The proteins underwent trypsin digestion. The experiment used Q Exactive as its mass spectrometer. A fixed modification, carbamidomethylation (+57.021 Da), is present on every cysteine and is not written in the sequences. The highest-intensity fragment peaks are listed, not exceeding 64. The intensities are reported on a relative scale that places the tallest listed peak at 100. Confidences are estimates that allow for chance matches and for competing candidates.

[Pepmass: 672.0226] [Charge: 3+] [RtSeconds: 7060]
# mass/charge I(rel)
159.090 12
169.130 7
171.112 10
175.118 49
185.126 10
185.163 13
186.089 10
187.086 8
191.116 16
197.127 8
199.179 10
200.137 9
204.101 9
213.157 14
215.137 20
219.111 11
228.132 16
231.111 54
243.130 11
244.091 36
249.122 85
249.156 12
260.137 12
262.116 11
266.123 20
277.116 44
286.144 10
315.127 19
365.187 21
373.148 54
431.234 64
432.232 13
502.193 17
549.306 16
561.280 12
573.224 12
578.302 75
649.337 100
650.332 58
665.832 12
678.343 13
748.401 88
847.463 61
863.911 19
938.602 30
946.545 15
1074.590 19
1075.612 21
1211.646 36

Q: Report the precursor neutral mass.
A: M = (m/z − 1.00728) × 3 = 2013.046 Da.

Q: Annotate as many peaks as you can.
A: 175.118 y(1), 431.234 y(5), 578.302 y(6), 649.337 y(7), 748.401 y(8), 847.463 y(9), 946.545 y(10), 1074.590 y(11), 1211.646 y(12), 277.116 b(2), 286.144 y(3)-NH3, 561.280 y(6)-NH3, 373.148 b(3)-H2O, 502.193 b(4)-H2O, 573.224 b(5)-H2O, 249.122 a(2), 171.112 int. VA, 185.126 int. AL, 185.163 int. LV-CO, 191.116 int. AF-CO, 200.137 int. QV-CO, 213.157 int. LV, 219.111 int. AF, 228.132 int. QV, 244.091 int. NE, 262.116 int. FN, 266.123 int. HQ, 315.127 int. NEA, 365.187 int. VHQ

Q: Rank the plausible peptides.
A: {"EFNEALVHQVVVAFGAGAR": "confident"}

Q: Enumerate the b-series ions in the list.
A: b2.

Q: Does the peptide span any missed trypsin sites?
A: There are none.

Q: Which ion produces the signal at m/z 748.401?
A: mz=748.401; ion=y(8); description=the last 8 residues (VAFGAGAR), charge 1+

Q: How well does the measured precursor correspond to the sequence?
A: Theoretical m/z = 672.0217, thus error = +1.4 ppm.